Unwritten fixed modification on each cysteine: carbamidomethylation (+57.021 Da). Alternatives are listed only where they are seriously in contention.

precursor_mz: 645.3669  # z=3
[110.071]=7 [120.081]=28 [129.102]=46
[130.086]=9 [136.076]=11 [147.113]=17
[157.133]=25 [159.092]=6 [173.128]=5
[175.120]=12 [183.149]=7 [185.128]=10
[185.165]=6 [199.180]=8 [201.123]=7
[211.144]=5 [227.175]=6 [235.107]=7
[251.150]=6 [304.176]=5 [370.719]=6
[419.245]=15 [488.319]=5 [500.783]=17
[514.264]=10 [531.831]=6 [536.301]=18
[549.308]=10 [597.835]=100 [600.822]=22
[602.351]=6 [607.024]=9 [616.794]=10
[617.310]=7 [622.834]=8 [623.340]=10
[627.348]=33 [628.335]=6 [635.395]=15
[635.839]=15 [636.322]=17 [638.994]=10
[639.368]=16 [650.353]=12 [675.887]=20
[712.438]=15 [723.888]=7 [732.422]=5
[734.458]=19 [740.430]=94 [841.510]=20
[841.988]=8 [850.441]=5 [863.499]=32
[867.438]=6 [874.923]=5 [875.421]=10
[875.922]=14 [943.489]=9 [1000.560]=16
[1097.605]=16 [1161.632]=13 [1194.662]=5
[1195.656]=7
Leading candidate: EREVLIPPHEVFLVTR
Match confidence: confident
Other possibilities: none
Calculated monoisotopic mass: 1933.0785 Da
Mass error: +0.2 ppm
Cleavages seen: 11 of 15
Neutral mass: 1933.079 Da
Stretches of unproven order: R2-V4, L13-T15
Ion assignments:
immonium H 110.071
immonium F 120.081
int VT-CO 173.128
y1+ 175.120
int IP-CO 183.149
int LI-CO 199.180
int VT 201.123
int IP 211.144
int LI 227.175
b6++ 370.719
b7++ 419.245
y4+ 488.319
y8++ 500.783
b4+ 514.264
b9++ 536.301
y9++ 549.308
y10++ 597.835
b10++ 600.822
y15+++ 602.351
b5+ 627.348
y5+ 635.395
precursor-H2O+++ 639.368
b11++ 650.353
a6+ 712.438
b12++ 723.888
y6+ 734.458
b6+ 740.430
y7+ 863.499
y8+ 1000.560
y9+ 1097.605
y10+ 1194.662
y10+ 13C 1195.656

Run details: Sample conditions: run type: standard. Precursor fragmentation: HCD. No biological sample was used; the peptides were synthesised.